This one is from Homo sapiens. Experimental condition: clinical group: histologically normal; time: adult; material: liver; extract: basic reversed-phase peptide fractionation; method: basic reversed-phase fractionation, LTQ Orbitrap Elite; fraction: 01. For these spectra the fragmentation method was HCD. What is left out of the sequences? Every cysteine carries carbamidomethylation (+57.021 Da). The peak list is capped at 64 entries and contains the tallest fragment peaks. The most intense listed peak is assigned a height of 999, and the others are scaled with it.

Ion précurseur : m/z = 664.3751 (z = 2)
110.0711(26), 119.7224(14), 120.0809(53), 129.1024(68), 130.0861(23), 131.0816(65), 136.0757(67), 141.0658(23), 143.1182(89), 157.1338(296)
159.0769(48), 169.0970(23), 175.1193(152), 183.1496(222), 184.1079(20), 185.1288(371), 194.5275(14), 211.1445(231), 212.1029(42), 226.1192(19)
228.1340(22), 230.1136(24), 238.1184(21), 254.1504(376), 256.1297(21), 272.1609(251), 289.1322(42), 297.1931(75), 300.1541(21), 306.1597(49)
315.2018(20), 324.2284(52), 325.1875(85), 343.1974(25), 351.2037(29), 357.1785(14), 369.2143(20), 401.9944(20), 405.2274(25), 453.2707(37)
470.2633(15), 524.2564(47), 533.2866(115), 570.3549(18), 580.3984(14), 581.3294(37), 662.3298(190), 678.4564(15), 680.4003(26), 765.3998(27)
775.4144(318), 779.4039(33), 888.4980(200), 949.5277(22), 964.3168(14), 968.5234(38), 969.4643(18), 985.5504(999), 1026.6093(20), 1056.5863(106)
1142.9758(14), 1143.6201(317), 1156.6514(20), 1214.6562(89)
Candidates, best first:
1. LASAPLLEQVMR (prob. 0.99)
Molecular formula: C58H102N16O17S; Calculated mass: 1326.7330 Da; Precursor mass error: +2.0 ppm; Explained intensity: 86%; Cleavages seen: 11 of 11; From protein: Sterol 26-hydroxylase, mitochondrial (CYP27A1, Q02318); Taxon: Homo sapiens; Stretches of unproven order: none
Peaks accounted for:
  131.0816 int. AS-CO
  141.0658 int. AS-H2O
  157.1338 a(2)
  159.0769 int. AS
  169.0970 int. AP
  175.1193 y(1)
  183.1496 int. PL-CO
  185.1288 b(2)
  211.1445 int. PL
  212.1029 int. ASA-H2O
  228.1340 int. QV
  230.1136 int. ASA
  238.1184 int. SAP-H2O
  254.1504 b(3)-H2O
  256.1297 int. SAP
  272.1609 b(3)
  289.1322 y(2)-NH3
  306.1597 y(2)
  315.2018 a(4)
  324.2284 int. PLL
  325.1875 b(4)-H2O
  343.1974 b(4)
  357.1785 int. EQV
  369.2143 int. SAPL
  405.2274 y(3)
  453.2707 int. PLLE
  470.2633 int. LEQV
  533.2866 y(4)
  581.3294 int. PLLEQ
  662.3298 y(5)
  680.4003 int. PLLEQV
  775.4144 y(6)
  888.4980 y(7)
  968.5234 y(8)-NH3
  985.5504 y(8)
  1056.5863 y(9)
  1143.6201 y(10)
  1214.6562 y(11)